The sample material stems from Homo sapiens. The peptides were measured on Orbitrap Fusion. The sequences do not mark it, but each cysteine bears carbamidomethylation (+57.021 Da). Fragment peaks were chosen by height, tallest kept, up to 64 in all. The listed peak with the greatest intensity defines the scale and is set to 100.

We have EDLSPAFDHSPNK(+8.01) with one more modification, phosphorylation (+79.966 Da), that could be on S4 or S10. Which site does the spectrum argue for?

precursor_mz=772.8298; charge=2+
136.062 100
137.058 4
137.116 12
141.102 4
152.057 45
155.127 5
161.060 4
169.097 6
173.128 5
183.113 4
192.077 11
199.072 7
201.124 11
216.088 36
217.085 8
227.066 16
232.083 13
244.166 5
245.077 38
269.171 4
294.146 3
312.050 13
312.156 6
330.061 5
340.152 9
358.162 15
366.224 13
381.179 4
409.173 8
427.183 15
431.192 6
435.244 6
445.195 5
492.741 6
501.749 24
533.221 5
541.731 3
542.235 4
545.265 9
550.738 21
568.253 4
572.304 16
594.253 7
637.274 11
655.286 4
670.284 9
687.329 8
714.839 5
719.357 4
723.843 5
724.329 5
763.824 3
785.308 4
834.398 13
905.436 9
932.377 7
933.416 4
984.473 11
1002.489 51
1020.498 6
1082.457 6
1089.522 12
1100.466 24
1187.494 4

Answer: S10 (EDLSPAFDHS(+79.97)PNK(+8.01)). y9++ at 550.738, y5 at 670.284 and y9 at 1100.466 can be matched with the modification on S10, but not with it on S4.

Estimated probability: 99%
Fragment matches: 1002.489 is y9-H3PO4 | 245.077 is b2 | 1100.466 is y9 | 501.749 is y9-H3PO4++ | 550.738 is y9++ | 572.304 is y5-H3PO4 | 227.066 is b2-H2O | 427.183 is b4-H2O | 358.162 is b3 | 366.224 is y3 | 834.398 is y7-H3PO4 | 1089.522 is y10-H3PO4 | 137.116 is y1-H2O | 201.124 is internal LS | 545.265 is y10-H3PO4++ | 670.284 is y5 | 340.152 is b3-H2O | 905.436 is y8-H3PO4 | 687.329 is y6-H3PO4 | 217.085 is a2 | 932.377 is y7 | 594.253 is y10++ | 431.192 is internal PAFD | 169.097 is internal PA | 435.244 is y4-H3PO4 | 1082.457 is y9-H2O | 533.221 is y4 | 173.128 is internal LS-CO | 723.843 is parent-H3PO4++ | 155.127 is y1 | 445.195 is b4 | 785.308 is y6 | 1187.494 is y10 | 542.235 is y9-H2O++ isotope | 141.102 is internal PA-CO | 568.253 is internal PAFDH | 269.171 is y2 | 183.113 is internal LS-H2O | 763.824 is parent-H2O++ | 541.731 is y9-H2O++